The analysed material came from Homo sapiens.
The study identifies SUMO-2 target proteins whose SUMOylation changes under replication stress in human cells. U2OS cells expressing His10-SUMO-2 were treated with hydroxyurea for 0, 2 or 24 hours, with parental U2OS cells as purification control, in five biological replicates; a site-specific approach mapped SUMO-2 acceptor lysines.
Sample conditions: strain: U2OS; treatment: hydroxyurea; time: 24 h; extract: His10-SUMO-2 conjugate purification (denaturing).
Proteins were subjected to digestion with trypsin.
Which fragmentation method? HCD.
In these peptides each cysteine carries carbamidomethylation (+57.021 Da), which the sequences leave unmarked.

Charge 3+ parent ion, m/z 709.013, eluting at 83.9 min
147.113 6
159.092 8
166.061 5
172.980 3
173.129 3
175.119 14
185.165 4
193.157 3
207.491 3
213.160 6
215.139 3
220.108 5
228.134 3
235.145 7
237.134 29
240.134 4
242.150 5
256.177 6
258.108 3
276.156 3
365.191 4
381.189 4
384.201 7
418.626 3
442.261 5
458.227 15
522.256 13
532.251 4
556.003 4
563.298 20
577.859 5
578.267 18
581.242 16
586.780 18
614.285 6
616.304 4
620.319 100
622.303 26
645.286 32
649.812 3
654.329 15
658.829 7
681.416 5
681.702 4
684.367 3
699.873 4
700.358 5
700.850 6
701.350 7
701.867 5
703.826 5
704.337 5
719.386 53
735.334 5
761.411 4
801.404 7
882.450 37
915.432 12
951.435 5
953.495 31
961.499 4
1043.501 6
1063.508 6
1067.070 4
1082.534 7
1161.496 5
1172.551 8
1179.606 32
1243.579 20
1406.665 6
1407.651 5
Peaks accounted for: 175.119 y1 | 563.298 y5 | 620.319 y6 | 719.386 y7 | 882.450 y8 | 953.495 y9 | 1082.534 y10 | 256.177 b2 | 442.261 b3 | 654.329 b5 | 801.404 b6 | 915.432 b7 | 458.227 b7^2 | 1043.501 b8 | 522.256 b8^2 | 1172.551 b9 | 586.780 b9^2 | 1243.579 b10 | 622.303 b10^2 | 1406.665 b11 | 703.826 b11^2 | 578.267 b9-NH3^2 | 258.108 internal-QE | 159.092 Imm-W
Ranking:
1) VRWPDFNQEAYVGGTMVR: near certain
Monoisotopic mass: 2124.0211 Da; Explained intensity: 60%; Observed mass: 2124.017 Da
Likely interfering peptide: VHFALLGTWDEK (2+, m/z 708.37): 147.113 y1 | 237.134 b2 | 276.156 y2 | 384.201 b3 | 735.334 y6 | 961.499 y8 | 1179.606 y10